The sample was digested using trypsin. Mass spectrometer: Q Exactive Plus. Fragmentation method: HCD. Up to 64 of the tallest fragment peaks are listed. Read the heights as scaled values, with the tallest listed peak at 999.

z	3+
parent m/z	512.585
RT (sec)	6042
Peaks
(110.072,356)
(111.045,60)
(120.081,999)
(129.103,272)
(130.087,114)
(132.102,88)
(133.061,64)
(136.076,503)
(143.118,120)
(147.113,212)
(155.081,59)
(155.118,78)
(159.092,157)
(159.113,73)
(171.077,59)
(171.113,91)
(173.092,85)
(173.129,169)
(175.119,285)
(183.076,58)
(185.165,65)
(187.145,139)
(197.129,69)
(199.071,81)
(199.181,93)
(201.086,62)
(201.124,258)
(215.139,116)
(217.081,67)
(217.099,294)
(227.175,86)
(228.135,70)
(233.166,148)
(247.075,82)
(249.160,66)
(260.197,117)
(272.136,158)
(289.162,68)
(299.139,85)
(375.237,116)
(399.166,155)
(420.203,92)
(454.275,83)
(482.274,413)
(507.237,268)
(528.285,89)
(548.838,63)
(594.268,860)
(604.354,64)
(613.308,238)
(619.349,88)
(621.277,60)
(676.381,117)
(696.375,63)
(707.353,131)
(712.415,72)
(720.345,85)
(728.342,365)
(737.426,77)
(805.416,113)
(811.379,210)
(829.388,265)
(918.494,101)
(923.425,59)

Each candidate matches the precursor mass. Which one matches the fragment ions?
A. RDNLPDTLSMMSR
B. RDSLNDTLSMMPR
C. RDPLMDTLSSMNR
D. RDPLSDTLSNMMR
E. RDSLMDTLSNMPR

Option C: RDPLMDTLSSMNR.

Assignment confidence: firm
Matched peaks:
y1 175.119
b2 272.136
y2 289.162
y3 420.203
a4 454.275
b4 482.274
y4 507.237
y5 594.268
b5 613.308
y6 707.353
b6 728.342
b7-H2O 811.379
b7 829.388
y8 923.425